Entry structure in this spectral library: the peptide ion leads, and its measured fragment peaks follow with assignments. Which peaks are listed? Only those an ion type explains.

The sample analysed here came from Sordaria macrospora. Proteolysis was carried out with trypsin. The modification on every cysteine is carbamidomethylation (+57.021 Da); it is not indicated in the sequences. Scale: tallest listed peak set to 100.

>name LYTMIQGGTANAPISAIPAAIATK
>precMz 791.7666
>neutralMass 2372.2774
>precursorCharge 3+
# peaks
* 169.095=4 AP internal
* 183.149=23 PI-CO internal
* 186.087=3 QG internal
* 211.144=9 PI internal
* 233.094=2 TM internal
* 240.134=10 PAA internal
* 248.160=3 y2
* 277.154=7 b2
* 280.165=11 PIS-H2O internal
* 298.176=6 PIS internal
* 319.197=9 y3
* 336.208=2 y7^2
* 346.179=1 TMI internal
* 353.217=6 AIPA internal
* 360.192=4 b3-H2O
* 369.213=8 APIS internal
* 378.201=9 b3
* 424.253=9 PAAIA internal
* 432.281=6 y4
* 482.296=4 PISAI internal
* 491.228=5 b4-H2O
* 503.320=4 y5
* 509.240=6 b4
* 525.301=1 PAAIAT internal
* 574.356=2 y6
* 576.852=1 y12^2
* 594.330=1 a5
* 604.317=2 b5-H2O
* 622.325=5 b5
* 653.394=4 y7-H2O
* 671.409=100 y7
* 732.370=2 b6-H2O
* 750.382=3 b6
* 784.491=16 y8
* 855.528=18 y9
* 942.562=51 y10
* 947.457=2 b9-H2O
* 1055.640=11 y11
* 1150.551=5 b11
* 1152.701=35 y12
* 1203.578=5 b12-H2O
* 1221.589=24 b12
Match confidence: confident, 99%

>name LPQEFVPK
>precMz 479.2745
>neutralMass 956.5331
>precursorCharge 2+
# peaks
* 70.063=25 imm P
* 72.081=7 imm V
* 84.081=12 imm K-NH3
* 86.097=51 imm L/I
* 101.071=5 imm Q
* 101.108=3 imm K
* 120.081=6 imm F
* 129.102=17 y1-H2O
* 130.086=2 y1-NH3
* 147.113=17 y1
* 183.149=19 a2
* 198.124=3 PQ-CO internal
* 211.144=9 b2
* 226.118=29 PQ internal
* 226.155=21 y2-H2O
* 244.166=100 y2
* 258.109=5 QE internal
* 277.120=2 EF internal
* 343.233=7 y3
* 355.161=24 PQE internal
* 376.189=2 EFV internal
* 405.176=9 QEF internal
* 414.218=13 y7-NH3^2
* 422.731=78 y7^2
* 468.242=2 b4
* 490.302=8 y4
* 502.228=31 PQEF internal
* 504.243=6 QEFV internal
* 601.298=35 PQEFV internal
* 615.314=5 b5
* 619.343=20 y5
* 714.387=3 b6
* 729.388=3 y6-H2O
* 730.372=7 y6-NH3
* 747.410=30 y6
* 844.449=13 y7
Match confidence: confident, 99%